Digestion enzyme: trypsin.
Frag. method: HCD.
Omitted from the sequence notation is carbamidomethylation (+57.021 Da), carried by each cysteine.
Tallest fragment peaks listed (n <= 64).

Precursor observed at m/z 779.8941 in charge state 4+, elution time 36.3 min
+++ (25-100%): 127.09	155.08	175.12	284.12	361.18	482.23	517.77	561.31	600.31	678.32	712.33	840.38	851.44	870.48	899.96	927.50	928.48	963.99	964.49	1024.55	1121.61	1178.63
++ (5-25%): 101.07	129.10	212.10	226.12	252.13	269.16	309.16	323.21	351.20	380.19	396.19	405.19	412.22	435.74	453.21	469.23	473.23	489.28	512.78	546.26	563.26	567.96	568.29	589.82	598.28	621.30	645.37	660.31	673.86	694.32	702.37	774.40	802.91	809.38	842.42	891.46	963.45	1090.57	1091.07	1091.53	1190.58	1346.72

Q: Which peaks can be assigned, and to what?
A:
899.96 y20++
851.44 y19++
1024.55 y10+
561.31 y11++
1121.61 y11+
928.48 y21++
127.09 PG-CO internal
155.08 PG internal
600.31 y20+++
1178.63 y12+
840.38 b10+
964.49 y33+++
870.48 y8+
175.12 y1+
927.50 y9+
361.18 y3+
963.99 y22++
284.12 PGE internal
645.37 y6+
252.13 GPP internal
489.28 y4+
589.82 y12++
512.78 y10++
1091.07 y25++ iso1
309.16 GGPP internal
802.91 y18++
1190.58 b14+
702.37 y15++
226.12 b3+
546.26 b13++
212.10 GGP internal
673.86 y14++
101.07 a2+
435.74 y8++
469.23 b11++
568.29 y19+++ iso1
774.40 y17++
1346.72 y14+
453.21 PPGGSG internal
1090.57 y25++
396.19 PPGGS internal
380.19 PGPQ internal
567.96 y19+++
598.28 PGEKGE internal
891.46 y20-NH3++
351.20 PPGV internal

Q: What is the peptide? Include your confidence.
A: GAPGEKGEGGPPGVAGPPGGSGPAGPPGPQGVKGER - almost certain, 98%

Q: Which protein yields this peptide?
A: Collagen alpha-1(III) chain (COL3A1, P02461), residues 828 to 863.

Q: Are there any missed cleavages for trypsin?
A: The chain stayed uncut after K6 and K33, which makes 2.

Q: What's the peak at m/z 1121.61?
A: m/z 1121.61 is y11+: the last 11 residues (PPGPQGVKGER), charge 1+.

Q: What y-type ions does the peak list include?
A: y1, y3, y4, y6, y8, y9, y10, y11, y12, y14, y15, y17, y18, y19, y20, y21, y22, y25 and y33.